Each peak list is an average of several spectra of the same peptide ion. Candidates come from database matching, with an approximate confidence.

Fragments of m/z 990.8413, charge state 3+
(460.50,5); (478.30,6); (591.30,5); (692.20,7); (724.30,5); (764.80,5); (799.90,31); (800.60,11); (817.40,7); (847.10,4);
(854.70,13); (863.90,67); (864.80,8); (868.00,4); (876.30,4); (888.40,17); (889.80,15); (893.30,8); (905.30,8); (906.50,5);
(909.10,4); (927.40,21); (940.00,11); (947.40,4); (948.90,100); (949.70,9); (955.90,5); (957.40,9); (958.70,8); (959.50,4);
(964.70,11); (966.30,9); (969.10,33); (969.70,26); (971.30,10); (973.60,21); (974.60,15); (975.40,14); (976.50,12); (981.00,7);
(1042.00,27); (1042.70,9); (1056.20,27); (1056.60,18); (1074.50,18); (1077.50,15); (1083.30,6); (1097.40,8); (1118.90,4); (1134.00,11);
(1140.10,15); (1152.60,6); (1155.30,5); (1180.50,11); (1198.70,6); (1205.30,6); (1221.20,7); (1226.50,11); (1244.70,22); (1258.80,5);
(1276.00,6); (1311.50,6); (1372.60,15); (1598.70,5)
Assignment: FSEVLQLASVGIQPSSFGFANVTLESDK
Conf.: strong, 90%
Close rivals: -
Chemical formula: C134H208N32O44
Calculated mass: 2969.5022 Da
From protein: Probable clathrin heavy chain (chc1, Q10161)
Residues: 9-36
Taxon: Schizosaccharomyces pombe
Annotation: y5 = 591.30, y6 = 692.20, y8 = 905.30, y11 = 1180.50, y15 = 1598.70, y15++ = 799.90, y16++ = 863.90, y18++ = 948.90, y20++ = 1042.00, y21++ = 1077.50, y22++ = 1134.00, b7 = 817.40, b8 = 888.40, b10 = 1074.50, b12 = 1244.70, b13 = 1372.60, b22++ = 1140.10, y18-H2O++ = 940.00, b9-H2O = 957.40, a9 = 947.40

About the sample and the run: The origin of the sample is Schizosaccharomyces pombe. The experiment used CID for fragmentation. MS2 resolution: low (0.5 m/z tolerance).